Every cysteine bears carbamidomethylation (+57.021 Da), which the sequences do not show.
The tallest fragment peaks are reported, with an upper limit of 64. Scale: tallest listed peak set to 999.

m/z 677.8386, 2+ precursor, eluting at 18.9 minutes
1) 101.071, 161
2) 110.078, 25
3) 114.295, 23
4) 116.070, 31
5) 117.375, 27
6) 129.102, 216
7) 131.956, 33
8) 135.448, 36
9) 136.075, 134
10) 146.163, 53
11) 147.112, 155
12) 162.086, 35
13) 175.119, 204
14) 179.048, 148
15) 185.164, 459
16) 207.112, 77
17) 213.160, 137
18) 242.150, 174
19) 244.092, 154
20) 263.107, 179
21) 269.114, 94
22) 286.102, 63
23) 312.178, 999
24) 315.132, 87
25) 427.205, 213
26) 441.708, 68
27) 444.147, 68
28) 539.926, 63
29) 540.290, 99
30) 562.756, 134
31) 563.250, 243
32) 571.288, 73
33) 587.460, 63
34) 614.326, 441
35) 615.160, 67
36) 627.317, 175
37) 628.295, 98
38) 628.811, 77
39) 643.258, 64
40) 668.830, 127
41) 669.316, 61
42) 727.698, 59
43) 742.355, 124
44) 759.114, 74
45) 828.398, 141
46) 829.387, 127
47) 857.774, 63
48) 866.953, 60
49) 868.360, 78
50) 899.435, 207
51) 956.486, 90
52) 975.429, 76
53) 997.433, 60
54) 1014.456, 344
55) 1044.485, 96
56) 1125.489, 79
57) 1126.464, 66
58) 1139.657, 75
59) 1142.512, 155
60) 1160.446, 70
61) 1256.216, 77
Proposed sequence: VLQDASNSIDHR
Confidence: 0.99
Alternative assignments: none found
PTMs: none | Mass error: -0.8 ppm | Backbone bonds with an ion: 11 of 11 | Residues whose order the peaks leave open: none
Peak identities: {"101.071": "Imm-Q", "175.119": "y1", "185.164": "a2", "213.160": "b2", "242.150": "internal-LQ", "244.092": "internal-QD", "312.178": "y2", "315.132": "internal-QDA", "427.205": "y3", "441.708": "y8-NH3(2+)", "540.290": "y4", "562.756": "y10-H2O(2+)", "563.250": "y10-NH3(2+)", "614.326": "b6", "627.317": "y5", "628.295": "y11(2+)", "668.830": "prec-H2O(2+)", "669.316": "prec-NH3(2+)", "828.398": "y7", "899.435": "y8", "997.433": "y9-NH3", "1014.456": "y9", "1125.489": "y10-NH3", "1142.512": "y10"}

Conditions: Experimental condition: run type: standard. Ion dissociation was performed by HCD. Sample: chemically synthesised peptides.